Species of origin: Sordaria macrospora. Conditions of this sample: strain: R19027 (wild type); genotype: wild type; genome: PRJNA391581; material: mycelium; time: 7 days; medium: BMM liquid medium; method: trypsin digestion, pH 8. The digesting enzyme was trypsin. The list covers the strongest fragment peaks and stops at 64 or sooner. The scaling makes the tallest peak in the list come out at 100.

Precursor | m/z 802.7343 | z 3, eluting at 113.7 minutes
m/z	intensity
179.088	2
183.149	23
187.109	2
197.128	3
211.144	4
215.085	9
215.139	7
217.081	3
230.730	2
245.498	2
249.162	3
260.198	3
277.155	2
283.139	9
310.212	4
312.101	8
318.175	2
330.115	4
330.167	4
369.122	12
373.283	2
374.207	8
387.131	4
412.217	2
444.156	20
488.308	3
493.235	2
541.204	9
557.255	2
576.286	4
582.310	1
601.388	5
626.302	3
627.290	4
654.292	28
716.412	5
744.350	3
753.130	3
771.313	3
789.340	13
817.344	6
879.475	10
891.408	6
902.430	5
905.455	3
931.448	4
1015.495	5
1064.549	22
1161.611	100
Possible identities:
* C(+39.99)VSGGPIYITDVPGQYDLDLIK | medium
Peak annotations: 1161.611 -> y10, 654.292 -> b7, 183.149 -> internal-PI-CO, 1064.549 -> y9, 444.156 -> b5, 369.122 -> b4-H2O, 879.475 -> y7, 215.085 -> a2, 541.204 -> b6, 283.139 -> internal-PGQ, 312.101 -> b3-H2O, 374.207 -> internal-PIY, 215.139 -> internal-IT, 817.344 -> b8, 716.412 -> y6, 601.388 -> y5, 211.144 -> internal-PI, 330.115 -> b3, 330.167 -> internal-ITD, 387.131 -> b4, 217.081 -> internal-TD, 260.198 -> y2, 488.308 -> y4, 197.128 -> internal-VP, 373.283 -> y3, 277.155 -> internal-IY, 187.109 -> internal-VS